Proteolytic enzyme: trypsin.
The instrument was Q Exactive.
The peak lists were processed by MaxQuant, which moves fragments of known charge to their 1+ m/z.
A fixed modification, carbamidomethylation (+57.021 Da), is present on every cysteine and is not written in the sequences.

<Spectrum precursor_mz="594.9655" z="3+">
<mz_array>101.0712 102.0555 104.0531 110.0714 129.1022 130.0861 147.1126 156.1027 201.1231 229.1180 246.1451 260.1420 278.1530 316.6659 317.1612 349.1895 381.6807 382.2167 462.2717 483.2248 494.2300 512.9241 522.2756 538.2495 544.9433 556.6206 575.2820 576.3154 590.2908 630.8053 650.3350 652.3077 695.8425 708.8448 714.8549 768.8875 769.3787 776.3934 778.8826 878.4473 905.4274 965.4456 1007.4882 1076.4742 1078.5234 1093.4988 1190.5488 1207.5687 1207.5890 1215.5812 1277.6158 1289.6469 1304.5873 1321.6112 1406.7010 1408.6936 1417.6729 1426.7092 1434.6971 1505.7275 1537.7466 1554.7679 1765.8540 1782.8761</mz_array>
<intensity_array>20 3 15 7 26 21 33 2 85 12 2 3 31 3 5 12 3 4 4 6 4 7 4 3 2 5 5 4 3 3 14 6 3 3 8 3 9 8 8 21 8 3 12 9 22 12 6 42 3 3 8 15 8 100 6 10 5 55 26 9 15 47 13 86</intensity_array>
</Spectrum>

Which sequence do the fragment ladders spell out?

Charge 3+ and m/z 594.9655 put the neutral mass of the precursor at 1781.875 Da.

From the C-terminus, the y series, with water plus one proton (19.018) as its origin:
y1 147.1126: +128.0948 = K
y2 278.1530: +131.0404 = M
y3 349.1895: +71.0365 = A
y4 462.2717: +113.0822 = L/I
y5 576.3154: +114.0437 = N
y7 776.3934: +200.0780 = possibly A + E
y? 1289.6469: +513.2535 = a stretch of undetermined residues
y? 1426.7092: +137.0623 = H
y? 1554.7679: +128.0587 = Q
Mass difference, last y ion to MH+: 228.11 = possibly D + L/I, or E + V

b ions, from the N-terminus, starting at a proton (1.007):
b2 229.1180: +228.1107 = possibly D + L/I, or E + V, or M + P
b4 494.2300: +265.1120 = possibly H + Q
b5 650.3350: +156.1050 = R
b7 878.4473: +228.1123 = possibly D + L/I, or E + V, or M + P
b8 1007.4882: +129.0409 = E
b9 1078.5234: +71.0352 = A
b10 1207.5687: +129.0453 = E
b11 1321.6112: +114.0425 = N
b12 1434.6971: +113.0859 = L/I
b13 1505.7275: +71.0304 = A
Spacing between the final b ion and MH+ minus water: 259.14 = possibly K + M

Together the steps give [gap 228.1107]QHR[gap 228.1123]EAENLAMK, with each open stretch written as its mass. Leu and Ile weigh the same, so both are written L.

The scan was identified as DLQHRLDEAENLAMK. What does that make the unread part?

Gap 228.1107 -> DL (228.111)
Gap 228.1123 -> LD (228.111)
The whole peptide comes to 1781.873 Da, against 1781.875 measured.

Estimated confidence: confident, 98%
Ion assignments: 147.1126 [y1 +K], 278.1530 [y2 +M], 349.1895 [y3 +A], 462.2717 [y4 +L], 576.3154 [y5 +N], 776.3934 [y7 +AE], 1289.6469 [y11], 1426.7092 [y12 +H], 1554.7679 [y13 +Q], 556.6206 [y14+++ +L], 229.1180 [b2 +DL], 494.2300 [b4 +QH], 650.3350 [b5 +R], 382.2167 [b6++ +L], 878.4473 [b7 +D], 1007.4882 [b8 +E], 1078.5234 [b9 +A], 1207.5687 [b10 +E], 1321.6112 [b11 +N], 1434.6971 [b12 +L], 1505.7275 [b13 +A], 129.1022 [y1-H2O], 130.0861 [y1-NH3], 260.1420 [y2-H2O], 1408.6936 [y12-H2O], 1537.7466 [y13-NH3], 768.8875 [y13-H2O++], 769.3787 [y13-NH3++], 316.6659 [b5-H2O++], 317.1612 [b5-NH3++], 1190.5488 [b10-NH3], 1304.5873 [b11-NH3], 652.3077 [b11-H2O++], 1417.6729 [b12-NH3], 708.8448 [b12-H2O++], 201.1231 [a2], 1406.7010 [a12], 1782.8761 [p], 522.2756 [int HRLD], 101.0712 [Imm-Q], 102.0555 [Imm-E], 104.0531 [Imm-M], 110.0714 [Imm-H]